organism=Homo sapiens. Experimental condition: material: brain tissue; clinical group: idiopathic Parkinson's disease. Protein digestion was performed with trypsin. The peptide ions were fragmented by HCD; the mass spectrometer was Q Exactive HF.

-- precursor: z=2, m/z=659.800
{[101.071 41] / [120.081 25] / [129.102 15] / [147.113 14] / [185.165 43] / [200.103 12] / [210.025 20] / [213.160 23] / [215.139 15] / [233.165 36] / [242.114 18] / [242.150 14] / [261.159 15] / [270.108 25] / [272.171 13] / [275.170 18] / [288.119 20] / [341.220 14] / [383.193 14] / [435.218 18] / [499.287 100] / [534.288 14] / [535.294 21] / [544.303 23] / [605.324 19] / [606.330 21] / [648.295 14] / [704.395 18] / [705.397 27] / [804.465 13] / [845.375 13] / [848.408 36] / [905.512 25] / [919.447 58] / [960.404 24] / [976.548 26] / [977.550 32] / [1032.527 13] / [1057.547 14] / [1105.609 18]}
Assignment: ATSVDYSSFADR (0.60)
Neutral mass: 1317.585 Da
What each peak is: 120.081 -> imm F, 960.404 -> y8, 242.114 -> b3-H2O, 845.375 -> y7
Likely interfering peptide: VLQATVVAVGSGSK [z=2] - 147.113 -> y1, 213.160 -> b2, 341.220 -> b3, 435.218 -> y5, 534.288 -> y6, 605.324 -> y7, 704.395 -> y8